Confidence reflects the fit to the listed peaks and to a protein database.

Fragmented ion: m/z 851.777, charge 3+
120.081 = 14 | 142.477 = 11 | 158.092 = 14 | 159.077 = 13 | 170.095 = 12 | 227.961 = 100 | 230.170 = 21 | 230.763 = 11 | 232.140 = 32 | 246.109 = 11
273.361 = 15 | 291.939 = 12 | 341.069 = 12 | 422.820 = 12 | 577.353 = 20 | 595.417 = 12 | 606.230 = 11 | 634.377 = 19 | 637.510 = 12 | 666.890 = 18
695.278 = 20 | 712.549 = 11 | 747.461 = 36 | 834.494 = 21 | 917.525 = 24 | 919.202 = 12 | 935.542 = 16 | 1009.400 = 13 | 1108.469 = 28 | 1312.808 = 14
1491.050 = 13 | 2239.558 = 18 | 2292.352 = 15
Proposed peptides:
1) [TMT6plex]-LAYGISTIGNLLVDQATC[Carbamidomethyl]SDGR	90%
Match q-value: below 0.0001
Precursor neutral mass: 2552.309 Da
Assignments:
ion	m/z
b5	747.461
y2	232.140
y10	1108.469
b7-H2O	917.525
tag ion	230.170
b6	834.494
b3	577.353
y6	695.278
b4	634.377
b7	935.542
y1-NH3	158.092
y9	1009.400

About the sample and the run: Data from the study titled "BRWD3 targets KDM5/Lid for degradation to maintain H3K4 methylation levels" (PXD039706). organism=Drosophila melanogaster. Experimental condition: material: embryos; time: 18-24 h after egg laying; extract: anti-HA immunoprecipitation; mixed conditions: BRWD3-HA IP and Oregon-R control IP, 3 replicates each. Digestion: trypsin. Fragmentation by HCD; spectra measured on Orbitrap Fusion.